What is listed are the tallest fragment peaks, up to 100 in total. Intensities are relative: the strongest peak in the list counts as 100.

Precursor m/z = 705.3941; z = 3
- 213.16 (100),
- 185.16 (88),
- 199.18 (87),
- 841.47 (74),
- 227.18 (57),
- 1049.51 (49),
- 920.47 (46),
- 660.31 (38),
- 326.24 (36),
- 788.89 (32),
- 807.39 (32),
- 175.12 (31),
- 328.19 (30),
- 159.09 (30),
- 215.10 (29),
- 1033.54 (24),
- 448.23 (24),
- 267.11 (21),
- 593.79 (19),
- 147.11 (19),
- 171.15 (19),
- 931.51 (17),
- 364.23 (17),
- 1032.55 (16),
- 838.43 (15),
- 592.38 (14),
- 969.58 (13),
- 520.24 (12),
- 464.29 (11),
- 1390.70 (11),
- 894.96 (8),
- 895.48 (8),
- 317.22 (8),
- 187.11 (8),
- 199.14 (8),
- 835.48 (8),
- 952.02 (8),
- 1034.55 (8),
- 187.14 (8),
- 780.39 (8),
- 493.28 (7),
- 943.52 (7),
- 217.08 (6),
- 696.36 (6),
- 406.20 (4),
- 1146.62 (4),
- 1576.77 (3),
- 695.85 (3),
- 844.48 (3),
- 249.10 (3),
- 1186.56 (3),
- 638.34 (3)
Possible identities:
1. VLLLVWDDKTSHDKFGIK (confidence 0.99)
Modifications: none
Molecular formula: C99H156N24O27
Precursor error: +1.6 ppm
Matched intensity: 36%
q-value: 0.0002
Observed mass: 2113.160 Da
Order not shown by the fragments: V1-L2, D8-K9, S11-D13, G16-I17
Fragment matches:
y1 147.11
y3 317.22
y4 464.29
y5 592.38
y8 931.51
y9 1032.55
y11++ 638.34
y12 1390.70
y12++ 695.85
y13 1576.77
y13++ 788.89
y14++ 838.43
y15++ 894.96
b2 213.16
b3 326.24
a2 185.16
immonium W 159.09

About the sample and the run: The sample was taken from Arabidopsis thaliana. Experimental condition: strain: Col-0; material: roots; treatment: naphthyl acetic acid; dose: 5 µM; time: 3 days after treatment (17 days growth); medium: 0.3x Murashige and Skoog, 1% sucrose, liquid; extract: anti-GFP co-immunoprecipitation of crosslinked microsomes. For digestion, trypsin was used. Acquired on Q Exactive.